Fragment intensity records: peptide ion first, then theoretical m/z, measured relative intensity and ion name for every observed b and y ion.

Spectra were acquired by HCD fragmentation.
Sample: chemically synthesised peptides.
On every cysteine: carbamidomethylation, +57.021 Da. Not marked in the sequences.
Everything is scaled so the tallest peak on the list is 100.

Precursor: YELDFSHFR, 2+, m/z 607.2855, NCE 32
- 175.1190:12 y1
- 273.6428:2 y4(2+)
- 293.1132:82 b2
- 322.1874:15 y2
- 347.1770:10 y5(2+)
- 404.6905:11 y6(2+)
- 406.1973:4 b3
- 459.2463:15 y3
- 461.2325:23 y7(2+)
- 521.2242:4 b4
- 525.7538:6 y8(2+)
- 546.2783:35 y4
- 693.3467:70 y5
- 808.3737:75 y6
- 921.4577:100 y7
- 1050.5004:23 y8

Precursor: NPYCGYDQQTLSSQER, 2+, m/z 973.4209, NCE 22
- 175.1190:9 y1
- 212.1030:9 b2
- 304.1616:7 y2
- 375.1663:27 b3
- 432.2201:9 y3
- 519.2521:19 y4
- 535.1970:24 b4
- 592.2184:3 b5
- 606.2842:46 y5
- 719.3682:19 y6
- 755.2817:12 b6
- 786.3414:12 y13(2+)
- 820.4159:28 y7
- 867.8730:90 y14(2+)
- 870.3087:17 b7
- 916.3994:100 y15(2+)
- 948.4745:15 y8
- 998.3672:5 b8
- 1076.5331:24 y9
- 1126.4258:13 b9
- 1191.5601:33 y10
- 1227.4735:6 b10
- 1340.5576:16 b11
- 1354.6233:10 y11
- 1411.6448:53 y12
- 1427.5896:7 b12
- 1571.6754:46 y13
- 1734.7388:8 y14
- 1771.7228:3 b15

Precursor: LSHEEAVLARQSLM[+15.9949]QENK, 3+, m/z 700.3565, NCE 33
- 147.1128:43 y1
- 201.1234:14 b2
- 261.1557:97 y2
- 338.1823:62 b3
- 390.1983:12 y3
- 467.2249:31 b4
- 518.2569:15 y4
- 553.8013:5 b10(2+)
- 575.2877:3 y9(2+)
- 596.2675:22 b5
- 610.8062:6 y10(2+)
- 617.8306:14 b11(2+)
- 661.3466:28 b12(2+)
- 665.2923:11 y5
- 716.8824:9 y12(2+)
- 717.8886:17 b13(2+)
- 752.4011:32 y13(2+)
- 766.3730:23 b7
- 778.3763:3 y6
- 791.4063:22 b14(2+)
- 816.9223:62 y14(2+)
- 855.4356:5 b15(2+)
- 865.4084:6 y7
- 879.4570:9 b8
- 881.4436:100 y15(2+)
- 949.9731:17 y16(2+)
- 993.4670:11 y8
- 1234.6538:3 b11
- 1321.6859:5 b12
- 1434.7699:3 b13

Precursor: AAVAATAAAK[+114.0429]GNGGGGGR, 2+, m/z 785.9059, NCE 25
- 242.1499:21 b3
- 289.1619:8 y3
- 313.1870:26 b4
- 346.1833:8 y4
- 384.2242:26 b5
- 403.2048:8 y5
- 460.2263:20 y6
- 485.2718:26 b6
- 556.3090:36 b7
- 574.2692:15 y7
- 594.2974:22 y13(2+)
- 627.3461:32 b8
- 629.8160:24 y14(2+)
- 631.2906:94 y8
- 665.3345:37 y15(2+)
- 698.3832:21 b9
- 714.8688:26 y16(2+)
- 873.4285:56 y9
- 940.5211:41 b10
- 944.4656:79 y10
- 1015.5028:100 y11
- 1086.5399:59 y12
- 1111.5854:13 b12
- 1187.5875:71 y13
- 1258.6246:28 y14
- 1329.6617:11 y15

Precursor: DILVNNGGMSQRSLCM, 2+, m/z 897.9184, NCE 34
- 150.0583:3 y1
- 229.1183:100 b2
- 310.0890:36 y2
- 342.2024:74 b3
- 423.1730:1 y3
- 441.2708:7 b4
- 555.3137:1 b5
- 666.3062:12 y5
- 794.3647:8 y6
- 881.3968:24 y7
- 1012.4373:9 y8
- 1069.4587:14 y9
- 1126.4802:31 y10
- 1240.5231:20 y11
- 1285.6317:2 b12
- 1354.5660:38 y12
- 1372.6638:1 b13
- 1453.6345:8 y13
- 1485.7478:1 b14

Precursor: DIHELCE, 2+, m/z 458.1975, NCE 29
- 148.0604:49 y1
- 308.0911:22 y2
- 366.1772:30 b3
- 495.2198:100 b4
- 608.3038:66 b5
- 768.3345:20 b6

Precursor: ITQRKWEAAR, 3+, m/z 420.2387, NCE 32
- 175.1190:20 y1
- 215.1390:2 b2
- 317.1932:8 y3
- 446.2358:7 y4
- 458.7592:2 y7(2+)
- 522.7885:31 y8(2+)
- 573.3123:100 y9(2+)
- 627.3937:2 b5
- 632.3151:9 y5

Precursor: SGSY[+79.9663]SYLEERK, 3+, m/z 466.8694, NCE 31
- 145.0608:22 b2
- 147.1128:34 y1
- 152.1106:2 y2(2+)
- 303.2139:17 y2
- 337.6952:3 y5(2+)
- 419.2269:3 y6(2+)
- 432.2565:39 y3
- 462.7429:11 y7(2+)
- 475.1225:4 b4
- 561.2991:100 y4
- 562.1545:5 b5
- 584.2578:18 y8(2+)
- 627.7737:35 y9(2+)
- 656.2845:46 y10(2+)
- 674.3832:52 y5
- 837.4465:17 y6
- 924.4785:28 y7

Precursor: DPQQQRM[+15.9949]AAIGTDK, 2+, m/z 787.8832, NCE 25
- 147.1128:1 y1
- 262.1397:1 y2
- 420.2089:5 y4
- 533.2930:2 y5
- 657.3170:1 b12(2+)
- 681.8433:2 y12(2+)
- 714.8304:2 b13(2+)
- 730.3698:100 y13(2+)
- 1042.4735:1 b9
- 1155.5575:3 b10